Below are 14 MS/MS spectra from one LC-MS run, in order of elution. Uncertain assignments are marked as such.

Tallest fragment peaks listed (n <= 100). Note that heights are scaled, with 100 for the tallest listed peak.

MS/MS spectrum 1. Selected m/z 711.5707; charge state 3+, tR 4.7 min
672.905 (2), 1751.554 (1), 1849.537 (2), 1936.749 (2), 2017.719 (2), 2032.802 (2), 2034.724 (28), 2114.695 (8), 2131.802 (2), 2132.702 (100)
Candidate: DDS[Phospho]HSAEDS[Phospho]EDEKEDHK
Probability: 0.20
Lower-ranked matches: DDSHS[Phospho]AEDS[Phospho]EDEKEDHK (0.20); DDS[Phospho]HS[Phospho]AEDSEDEKEDHK (0.20)
Interpreted peaks, assuming the first:
- 2132.702: parent
- 1849.537: b15
- 1751.554: b15-98

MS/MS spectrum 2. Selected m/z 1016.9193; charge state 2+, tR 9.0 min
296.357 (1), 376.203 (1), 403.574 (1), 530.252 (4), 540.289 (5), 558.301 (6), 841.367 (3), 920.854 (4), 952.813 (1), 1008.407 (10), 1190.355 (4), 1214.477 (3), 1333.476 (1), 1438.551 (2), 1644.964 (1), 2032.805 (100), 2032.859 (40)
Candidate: RAQTTNS[Phospho]NSSSSSDVSTHS
Probability: 0.20
Lower-ranked matches: RAQTTNSNS[Phospho]SSSSDVSTHS (0.15); RAQTTNSNSS[Phospho]SSSDVSTHS (0.10); RAQTTNSNSSS[Phospho]SSDVSTHS (0.10)
Interpreted peaks, assuming the first:
- 1008.407: parent-17(2+)
- 558.301: b5
- 540.289: b5-18
- 530.252: y5
- 1214.477: b11

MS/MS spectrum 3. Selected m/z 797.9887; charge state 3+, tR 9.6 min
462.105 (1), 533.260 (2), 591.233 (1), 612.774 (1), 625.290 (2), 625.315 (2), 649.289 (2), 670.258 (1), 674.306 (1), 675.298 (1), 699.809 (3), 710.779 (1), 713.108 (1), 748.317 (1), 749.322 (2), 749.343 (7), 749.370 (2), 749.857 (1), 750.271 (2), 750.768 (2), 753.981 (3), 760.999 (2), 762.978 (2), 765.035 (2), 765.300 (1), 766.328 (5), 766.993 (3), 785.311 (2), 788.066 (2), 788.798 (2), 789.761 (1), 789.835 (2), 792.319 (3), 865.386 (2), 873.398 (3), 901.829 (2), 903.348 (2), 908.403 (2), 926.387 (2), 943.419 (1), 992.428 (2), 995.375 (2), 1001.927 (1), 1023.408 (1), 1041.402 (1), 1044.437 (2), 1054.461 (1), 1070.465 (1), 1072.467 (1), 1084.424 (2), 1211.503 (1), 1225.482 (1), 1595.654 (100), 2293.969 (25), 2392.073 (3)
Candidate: S[Phospho]HSDASVGSHSSTESEHGSSSPR
Probability: 0.15
Lower-ranked matches: SHSDASVGSHS[Phospho]STESEHGSSSPR (0.10); SHSDAS[Phospho]VGSHSSTESEHGSSSPR (0.10); SHSDASVGSHSS[Phospho]TESEHGSSSPR (0.05)
Interpreted peaks, assuming the first:
- 792.319: parent-17(3+)
- 533.260: y5
- 1044.437: y21(2+)
- 901.829: b17(2+)
- 992.428: y20-17(2+)
- 926.387: y9-17
- 1054.461: y10-18
- 943.419: y9
- 1072.467: y10

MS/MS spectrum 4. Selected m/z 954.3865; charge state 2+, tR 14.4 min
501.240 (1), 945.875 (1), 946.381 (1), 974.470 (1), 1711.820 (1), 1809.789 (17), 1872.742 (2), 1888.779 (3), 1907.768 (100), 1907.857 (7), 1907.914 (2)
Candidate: RQSS[Phospho]GSATNVAST[Phospho]PDNR
Probability: 0.10
Lower-ranked matches: RQS[Phospho]SGSATNVAST[Phospho]PDNR (0.10); RQSSGS[Phospho]ATNVAST[Phospho]PDNR (0.10)
Interpreted peaks, assuming the first:
- 1907.768: parent
- 501.240: y4
- 946.381: parent-17(2+) isotope
- 945.875: parent-17(2+)

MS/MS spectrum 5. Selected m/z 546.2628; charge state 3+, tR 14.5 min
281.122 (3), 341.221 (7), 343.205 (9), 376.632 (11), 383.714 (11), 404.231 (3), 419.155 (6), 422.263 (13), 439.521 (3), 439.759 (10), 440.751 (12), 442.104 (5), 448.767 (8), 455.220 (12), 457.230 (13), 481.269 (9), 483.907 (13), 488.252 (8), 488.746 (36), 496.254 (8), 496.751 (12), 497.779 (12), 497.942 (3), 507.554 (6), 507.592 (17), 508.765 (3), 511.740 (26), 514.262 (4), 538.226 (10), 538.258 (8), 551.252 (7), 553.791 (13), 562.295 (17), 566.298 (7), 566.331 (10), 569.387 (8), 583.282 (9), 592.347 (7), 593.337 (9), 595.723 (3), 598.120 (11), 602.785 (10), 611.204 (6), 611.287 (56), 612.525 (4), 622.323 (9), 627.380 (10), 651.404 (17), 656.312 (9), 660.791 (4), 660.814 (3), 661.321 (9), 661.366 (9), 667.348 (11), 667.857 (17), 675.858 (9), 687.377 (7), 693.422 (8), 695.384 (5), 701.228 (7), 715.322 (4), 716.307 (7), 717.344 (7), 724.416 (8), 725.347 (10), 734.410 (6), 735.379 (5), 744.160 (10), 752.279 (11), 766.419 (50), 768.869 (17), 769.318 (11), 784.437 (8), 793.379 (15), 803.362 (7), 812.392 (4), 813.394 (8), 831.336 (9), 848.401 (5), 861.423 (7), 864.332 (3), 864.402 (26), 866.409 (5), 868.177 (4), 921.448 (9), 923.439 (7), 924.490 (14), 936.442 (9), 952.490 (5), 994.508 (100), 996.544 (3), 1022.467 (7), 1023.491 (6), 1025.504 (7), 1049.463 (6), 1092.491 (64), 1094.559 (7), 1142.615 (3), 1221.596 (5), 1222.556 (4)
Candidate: TSQVGAASAPAKES[Phospho]PR
Probability: 0.90
Lower-ranked matches: none
Interpreted peaks:
- 611.287: y12(2+)
- 766.419: y7-98
- 511.740: y9(2+)
- 864.402: y7
- 562.295: y12-98(2+)
- 924.490: y9-98
- 383.714: y7-98(2+)
- 675.858: y14-98(2+)
- 538.258: y10-18(2+)
- 1022.467: y9

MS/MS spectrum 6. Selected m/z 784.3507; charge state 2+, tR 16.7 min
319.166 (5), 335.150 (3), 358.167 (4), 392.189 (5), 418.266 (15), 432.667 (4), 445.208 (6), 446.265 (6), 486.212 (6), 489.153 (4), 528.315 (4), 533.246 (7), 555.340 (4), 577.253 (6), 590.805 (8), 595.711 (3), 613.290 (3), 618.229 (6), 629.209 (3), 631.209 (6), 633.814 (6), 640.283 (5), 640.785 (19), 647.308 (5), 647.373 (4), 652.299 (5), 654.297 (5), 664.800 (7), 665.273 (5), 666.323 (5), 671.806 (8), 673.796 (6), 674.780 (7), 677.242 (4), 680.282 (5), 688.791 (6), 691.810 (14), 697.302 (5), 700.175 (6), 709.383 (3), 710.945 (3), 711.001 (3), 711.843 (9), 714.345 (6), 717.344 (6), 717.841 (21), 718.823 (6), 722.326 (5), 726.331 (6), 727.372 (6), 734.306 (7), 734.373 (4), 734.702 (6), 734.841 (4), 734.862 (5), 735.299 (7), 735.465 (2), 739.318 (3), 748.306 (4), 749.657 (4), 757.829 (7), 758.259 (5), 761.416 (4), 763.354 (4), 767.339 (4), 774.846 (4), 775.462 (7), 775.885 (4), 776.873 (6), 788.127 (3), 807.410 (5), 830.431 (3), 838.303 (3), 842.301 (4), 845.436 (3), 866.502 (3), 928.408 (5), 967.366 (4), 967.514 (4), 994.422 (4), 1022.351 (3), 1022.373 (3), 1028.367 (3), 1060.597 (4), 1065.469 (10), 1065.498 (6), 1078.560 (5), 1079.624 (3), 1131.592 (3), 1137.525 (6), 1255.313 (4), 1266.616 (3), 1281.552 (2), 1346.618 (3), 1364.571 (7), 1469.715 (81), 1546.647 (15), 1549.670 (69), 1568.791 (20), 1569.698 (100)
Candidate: WTSQHS[Phospho]NTQTLGK
Probability: 0.90
Lower-ranked matches: none
Interpreted peaks:
- 640.785: y11(2+)
- 418.266: y4
- 1065.469: y9
- 1364.571: b11
- 577.253: b10-98(2+)
- 928.408: y8
- 640.283: b5
- 647.373: y6
- 761.416: y7
- 528.315: y5-18
- 1022.373: b8
- 830.431: y8-98

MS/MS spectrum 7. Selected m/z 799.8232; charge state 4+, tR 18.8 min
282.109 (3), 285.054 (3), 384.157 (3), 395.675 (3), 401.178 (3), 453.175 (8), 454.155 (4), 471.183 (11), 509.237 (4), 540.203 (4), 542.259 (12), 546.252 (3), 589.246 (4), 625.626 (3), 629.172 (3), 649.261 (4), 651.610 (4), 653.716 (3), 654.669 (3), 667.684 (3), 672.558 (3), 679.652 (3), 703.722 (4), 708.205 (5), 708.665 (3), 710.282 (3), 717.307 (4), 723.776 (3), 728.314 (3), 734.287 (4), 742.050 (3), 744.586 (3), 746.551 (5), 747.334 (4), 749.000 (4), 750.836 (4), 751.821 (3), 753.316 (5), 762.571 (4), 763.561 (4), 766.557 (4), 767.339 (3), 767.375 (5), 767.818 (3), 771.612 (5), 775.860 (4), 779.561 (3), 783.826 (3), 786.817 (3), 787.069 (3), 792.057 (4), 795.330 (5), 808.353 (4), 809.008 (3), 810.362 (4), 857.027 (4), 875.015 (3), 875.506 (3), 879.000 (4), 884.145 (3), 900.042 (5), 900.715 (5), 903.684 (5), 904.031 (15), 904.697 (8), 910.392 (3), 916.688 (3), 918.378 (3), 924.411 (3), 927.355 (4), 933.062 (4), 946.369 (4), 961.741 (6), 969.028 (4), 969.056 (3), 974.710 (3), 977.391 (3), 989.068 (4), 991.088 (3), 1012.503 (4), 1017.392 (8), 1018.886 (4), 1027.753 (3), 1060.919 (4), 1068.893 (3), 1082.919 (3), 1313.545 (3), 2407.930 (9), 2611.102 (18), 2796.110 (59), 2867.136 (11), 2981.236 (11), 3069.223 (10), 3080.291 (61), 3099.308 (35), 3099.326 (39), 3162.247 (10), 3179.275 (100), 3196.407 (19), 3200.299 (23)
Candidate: QSNASSDVEVEEKET[Phospho]SVSKEDT[Phospho]DHEEK
Probability: 0.30
Lower-ranked matches: QSNASSDVEVEEKET[Phospho]SVS[Phospho]KEDTDHEEK (0.25); QSNASSDVEVEEKETS[Phospho]VSKEDT[Phospho]DHEEK (0.10); QSNASSDVEVEEKETS[Phospho]VS[Phospho]KEDTDHEEK (0.05)
Interpreted peaks, assuming the first:
- 2796.110: y23
- 2611.102: y22-98
- 542.259: y4
- 471.183: b5-17
- 2867.136: y24
- 2981.236: y25
- 2407.930: y19
- 1017.392: b26(3+)
- 903.684: y22(3+)
- 795.330: parent-18(4+)
- 649.261: y10(2+)
- 808.353: b15-98(2+)
- 384.157: b4-17
- 783.826: y13-98(2+)
- 918.378: b9
- 401.178: b4

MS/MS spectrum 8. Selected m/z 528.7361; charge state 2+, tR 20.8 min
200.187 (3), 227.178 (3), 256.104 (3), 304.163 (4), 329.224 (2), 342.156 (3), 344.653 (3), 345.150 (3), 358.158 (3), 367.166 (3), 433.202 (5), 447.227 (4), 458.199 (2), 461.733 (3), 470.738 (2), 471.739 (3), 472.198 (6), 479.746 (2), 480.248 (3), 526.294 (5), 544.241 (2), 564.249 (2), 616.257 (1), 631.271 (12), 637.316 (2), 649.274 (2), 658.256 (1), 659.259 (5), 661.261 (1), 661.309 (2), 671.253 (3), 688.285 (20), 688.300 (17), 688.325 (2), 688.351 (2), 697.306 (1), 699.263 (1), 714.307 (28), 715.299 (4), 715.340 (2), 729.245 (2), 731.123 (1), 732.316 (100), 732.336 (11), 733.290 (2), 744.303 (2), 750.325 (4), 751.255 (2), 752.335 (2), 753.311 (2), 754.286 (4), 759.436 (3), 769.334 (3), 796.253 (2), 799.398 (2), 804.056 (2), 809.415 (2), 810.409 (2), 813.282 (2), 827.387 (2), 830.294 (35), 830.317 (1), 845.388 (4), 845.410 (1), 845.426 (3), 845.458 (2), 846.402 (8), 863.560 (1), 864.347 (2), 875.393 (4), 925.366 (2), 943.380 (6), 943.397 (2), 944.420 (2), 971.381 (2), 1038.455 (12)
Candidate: LITS[Phospho]EEER
Probability: 0.95
Lower-ranked matches: none
Interpreted peaks:
- 732.316: y6-98
- 830.294: y6
- 631.271: y5-98
- 943.380: y7
- 472.198: y7(2+)
- 433.202: y3
- 526.294: b5-98
- 304.163: y2
- 227.178: b2
- 753.311: b6
- 864.347: b7-18
- 729.245: y5
- 479.746: parent-98(2+)
- 544.241: y4-18
- 813.282: y6-17
- 925.366: y7-18
- 845.410: y7-98

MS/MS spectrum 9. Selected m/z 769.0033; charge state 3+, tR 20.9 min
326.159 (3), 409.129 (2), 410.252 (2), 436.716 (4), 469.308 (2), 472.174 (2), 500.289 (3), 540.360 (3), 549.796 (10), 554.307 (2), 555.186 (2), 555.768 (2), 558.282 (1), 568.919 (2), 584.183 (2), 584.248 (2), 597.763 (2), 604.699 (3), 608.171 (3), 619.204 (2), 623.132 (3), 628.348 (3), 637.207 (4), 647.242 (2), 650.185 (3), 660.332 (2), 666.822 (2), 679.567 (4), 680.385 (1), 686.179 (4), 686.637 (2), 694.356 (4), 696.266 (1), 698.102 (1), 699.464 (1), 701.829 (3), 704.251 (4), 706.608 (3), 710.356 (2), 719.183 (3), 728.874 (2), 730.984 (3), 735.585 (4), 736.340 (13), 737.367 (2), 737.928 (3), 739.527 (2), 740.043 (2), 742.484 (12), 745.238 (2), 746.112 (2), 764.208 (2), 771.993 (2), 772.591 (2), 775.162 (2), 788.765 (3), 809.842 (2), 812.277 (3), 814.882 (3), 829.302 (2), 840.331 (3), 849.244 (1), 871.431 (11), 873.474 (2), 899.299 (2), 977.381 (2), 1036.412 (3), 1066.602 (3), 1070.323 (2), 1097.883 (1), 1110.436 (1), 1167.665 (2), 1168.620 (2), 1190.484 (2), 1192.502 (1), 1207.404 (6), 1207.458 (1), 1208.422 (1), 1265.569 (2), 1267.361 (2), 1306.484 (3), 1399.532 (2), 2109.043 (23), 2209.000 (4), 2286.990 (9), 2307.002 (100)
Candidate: S[Phospho]RSGSS[Phospho]QELDVKPSASPQER
Probability: 0.35
Lower-ranked matches: SRS[Phospho]GSS[Phospho]QELDVKPSASPQER (0.15); SRSGS[Phospho]S[Phospho]QELDVKPSASPQER (0.15); S[Phospho]RSGS[Phospho]SQELDVKPSASPQER (0.10)
Interpreted peaks, assuming the first:
- 736.340: parent-98(3+)
- 871.431: y8
- 549.796: y10(2+)
- 1207.404: b10
- 1306.484: b11
- 809.842: b14(2+)
- 555.186: b5

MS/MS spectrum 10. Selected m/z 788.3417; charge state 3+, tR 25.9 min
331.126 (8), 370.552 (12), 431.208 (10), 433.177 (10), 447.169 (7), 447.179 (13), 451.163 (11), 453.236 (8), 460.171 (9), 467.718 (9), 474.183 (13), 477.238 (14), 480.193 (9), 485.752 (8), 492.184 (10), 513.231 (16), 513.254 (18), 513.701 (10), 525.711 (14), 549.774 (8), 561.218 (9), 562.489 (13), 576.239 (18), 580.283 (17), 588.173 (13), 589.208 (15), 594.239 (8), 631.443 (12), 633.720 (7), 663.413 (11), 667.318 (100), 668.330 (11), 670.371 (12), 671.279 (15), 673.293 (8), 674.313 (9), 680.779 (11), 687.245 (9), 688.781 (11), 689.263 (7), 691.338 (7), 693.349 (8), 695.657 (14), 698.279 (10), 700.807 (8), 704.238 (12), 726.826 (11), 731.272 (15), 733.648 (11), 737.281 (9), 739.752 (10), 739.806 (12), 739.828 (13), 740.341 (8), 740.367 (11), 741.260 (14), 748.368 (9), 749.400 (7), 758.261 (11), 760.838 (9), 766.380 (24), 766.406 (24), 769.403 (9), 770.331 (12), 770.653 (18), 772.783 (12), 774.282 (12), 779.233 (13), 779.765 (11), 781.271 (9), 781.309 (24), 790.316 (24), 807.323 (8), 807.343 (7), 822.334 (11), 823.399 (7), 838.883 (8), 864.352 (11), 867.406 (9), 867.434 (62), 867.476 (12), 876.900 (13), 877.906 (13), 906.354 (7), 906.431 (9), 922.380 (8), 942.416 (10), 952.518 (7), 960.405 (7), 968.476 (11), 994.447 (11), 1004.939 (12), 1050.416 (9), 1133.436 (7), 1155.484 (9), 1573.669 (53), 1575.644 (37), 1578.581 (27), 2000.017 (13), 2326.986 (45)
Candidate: QIDSS[Phospho]PVGGETDETTVSQNYR
Probability: 0.90
Lower-ranked matches: QIDS[Phospho]SPVGGETDETTVSQNYR (0.10)
Interpreted peaks, assuming the first:
- 667.318: y5
- 867.434: y7
- 766.380: y6
- 790.316: b7-17
- 580.283: y4
- 513.231: b5-98
- 876.900: y16(2+)
- 770.331: y14-17(2+)
- 968.476: y8
- 864.352: b8
- 748.368: y6-18
- 1050.416: b10
- 807.323: b7
- 823.399: b9-98
- 1133.436: b11-18
- 960.405: y17(2+)
- 447.169: int. TDET

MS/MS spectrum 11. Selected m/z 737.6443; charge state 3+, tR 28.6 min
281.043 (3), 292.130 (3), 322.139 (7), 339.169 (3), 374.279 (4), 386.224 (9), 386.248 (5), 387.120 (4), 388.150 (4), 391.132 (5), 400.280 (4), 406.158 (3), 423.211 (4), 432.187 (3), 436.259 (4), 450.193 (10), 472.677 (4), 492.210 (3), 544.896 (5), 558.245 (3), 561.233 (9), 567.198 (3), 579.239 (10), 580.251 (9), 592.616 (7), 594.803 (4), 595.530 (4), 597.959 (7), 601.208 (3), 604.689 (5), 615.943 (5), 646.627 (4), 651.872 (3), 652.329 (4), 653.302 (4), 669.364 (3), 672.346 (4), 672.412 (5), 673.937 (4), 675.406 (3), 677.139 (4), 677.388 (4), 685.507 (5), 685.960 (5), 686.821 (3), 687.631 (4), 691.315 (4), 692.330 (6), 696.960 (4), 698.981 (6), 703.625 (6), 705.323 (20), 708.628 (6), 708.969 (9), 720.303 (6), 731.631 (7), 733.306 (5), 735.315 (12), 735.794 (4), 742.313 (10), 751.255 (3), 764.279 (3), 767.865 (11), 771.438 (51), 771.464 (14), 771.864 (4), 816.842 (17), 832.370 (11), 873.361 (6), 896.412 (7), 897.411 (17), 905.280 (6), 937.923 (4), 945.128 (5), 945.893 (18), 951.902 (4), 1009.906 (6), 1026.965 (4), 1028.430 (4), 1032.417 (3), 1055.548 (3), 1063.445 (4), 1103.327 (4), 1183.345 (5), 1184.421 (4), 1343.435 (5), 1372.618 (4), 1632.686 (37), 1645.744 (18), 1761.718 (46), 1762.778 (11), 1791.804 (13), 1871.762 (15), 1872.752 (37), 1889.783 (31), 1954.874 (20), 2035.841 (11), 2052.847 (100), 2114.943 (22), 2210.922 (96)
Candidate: SAYQEYDS[Phospho]DSDVPEELKR
Probability: 0.45
Lower-ranked matches: SAYQEYDSDS[Phospho]DVPEELKR (0.40)
Interpreted peaks, assuming the first:
- 2052.847: y16
- 2210.922: parent
- 771.438: y6
- 1761.718: y14
- 1632.686: y13
- 1872.752: y15-17
- 1889.783: y15
- 1954.874: y16-98
- 816.842: y13(2+)
- 1871.762: y15-18
- 1791.804: y15-98
- 735.315: y12(2+)
- 832.370: y14-98(2+)
- 767.865: y13-98(2+)
- 2035.841: y16-17
- 579.239: b5
- 742.313: b6
- 450.193: b4
- 561.233: b5-18
- 708.969: y17(3+) isotope
- 386.224: y6(2+)
- 731.631: parent-18(3+)
- 322.139: b3
- 896.412: y15-98(2+)
- 1009.906: b17-18(2+)
- 708.628: y17(3+)
- 292.130: int. YQ
- 1055.548: y9-17
- 492.210: int. AYQE
- 432.187: b4-18

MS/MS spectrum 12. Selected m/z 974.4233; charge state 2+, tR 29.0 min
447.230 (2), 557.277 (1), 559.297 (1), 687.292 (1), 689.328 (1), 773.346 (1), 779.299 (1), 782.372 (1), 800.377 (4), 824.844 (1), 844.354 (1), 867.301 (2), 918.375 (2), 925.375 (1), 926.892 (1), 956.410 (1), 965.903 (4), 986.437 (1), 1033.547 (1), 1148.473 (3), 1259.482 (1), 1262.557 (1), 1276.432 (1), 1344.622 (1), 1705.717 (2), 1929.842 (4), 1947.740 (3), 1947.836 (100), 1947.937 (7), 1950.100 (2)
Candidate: IEGSGDQIDTY[Phospho]ELSGGAR
Probability: 0.80
Lower-ranked matches: IEGSGDQIDT[Phospho]YELSGGAR (0.10)
Interpreted peaks, assuming the first:
- 1947.836: parent
- 965.903: parent-17(2+)
- 800.377: b8
- 447.230: y5
- 1705.717: y16
- 844.354: y16-18(2+)
- 824.844: y15(2+)
- 1259.482: b11
- 687.292: b7
- 782.372: b8-18

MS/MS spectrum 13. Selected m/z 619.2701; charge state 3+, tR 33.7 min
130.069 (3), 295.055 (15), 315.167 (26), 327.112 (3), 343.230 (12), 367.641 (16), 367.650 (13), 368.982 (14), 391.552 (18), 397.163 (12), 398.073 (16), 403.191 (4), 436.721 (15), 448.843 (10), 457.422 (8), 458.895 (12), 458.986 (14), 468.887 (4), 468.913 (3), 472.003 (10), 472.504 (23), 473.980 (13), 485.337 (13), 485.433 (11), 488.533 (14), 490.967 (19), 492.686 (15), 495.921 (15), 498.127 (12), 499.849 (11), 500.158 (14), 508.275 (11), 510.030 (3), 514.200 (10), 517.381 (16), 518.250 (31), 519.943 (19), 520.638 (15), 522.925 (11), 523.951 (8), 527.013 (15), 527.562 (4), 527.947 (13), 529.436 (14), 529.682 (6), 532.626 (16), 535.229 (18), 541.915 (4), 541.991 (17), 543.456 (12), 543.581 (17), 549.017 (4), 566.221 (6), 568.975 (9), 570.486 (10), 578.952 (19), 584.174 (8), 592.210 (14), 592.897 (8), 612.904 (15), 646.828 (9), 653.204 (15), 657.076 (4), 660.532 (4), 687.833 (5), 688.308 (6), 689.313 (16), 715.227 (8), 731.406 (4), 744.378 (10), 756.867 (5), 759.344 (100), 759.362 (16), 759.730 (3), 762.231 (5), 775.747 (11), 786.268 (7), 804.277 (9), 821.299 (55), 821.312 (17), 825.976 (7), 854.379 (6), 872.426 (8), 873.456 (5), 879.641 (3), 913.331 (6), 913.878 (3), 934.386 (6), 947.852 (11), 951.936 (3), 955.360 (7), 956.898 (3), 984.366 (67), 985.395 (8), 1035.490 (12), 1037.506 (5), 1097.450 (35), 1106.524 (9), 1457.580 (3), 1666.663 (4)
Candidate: AY[Phospho]HNSPAYLAY[Phospho]INAK
Probability: 0.90
Lower-ranked matches: none
Interpreted peaks:
- 759.344: y6
- 984.366: b8
- 821.299: b7
- 1097.450: b9
- 518.250: y8(2+)
- 315.167: y3-17
- 492.686: b8(2+)
- 653.204: b5
- 436.721: y7(2+)
- 1035.490: y8
- 804.277: b7-17
- 1106.524: y9
- 872.426: y7
- 688.308: y5
- 327.112: b5(2+)

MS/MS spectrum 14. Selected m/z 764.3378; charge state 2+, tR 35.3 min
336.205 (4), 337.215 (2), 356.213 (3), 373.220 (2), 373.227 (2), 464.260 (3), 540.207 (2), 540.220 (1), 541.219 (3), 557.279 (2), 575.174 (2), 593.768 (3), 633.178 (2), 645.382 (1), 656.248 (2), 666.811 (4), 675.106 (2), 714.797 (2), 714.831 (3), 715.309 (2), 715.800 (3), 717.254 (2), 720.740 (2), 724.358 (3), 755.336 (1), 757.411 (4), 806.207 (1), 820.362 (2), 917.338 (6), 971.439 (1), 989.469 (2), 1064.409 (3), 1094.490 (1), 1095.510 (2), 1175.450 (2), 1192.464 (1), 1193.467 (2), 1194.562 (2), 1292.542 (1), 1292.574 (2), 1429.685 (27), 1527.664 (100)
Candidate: VHVQFFDDS[Phospho]PTR
Probability: 0.90
Lower-ranked matches: none
Interpreted peaks:
- 1527.664: parent
- 917.338: y7
- 336.205: b3
- 464.260: b4
- 1064.409: y8
- 714.797: y11(2+)
- 373.220: y3
- 1175.450: y9-17
- 540.220: y4
- 755.336: parent-18(2+)
- 971.439: b8-17
- 1094.490: y9-98
- 1192.464: y9

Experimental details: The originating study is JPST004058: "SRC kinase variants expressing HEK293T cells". Sample origin: Homo sapiens. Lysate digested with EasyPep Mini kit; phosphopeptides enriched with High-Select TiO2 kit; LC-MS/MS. The sample was digested using trypsin.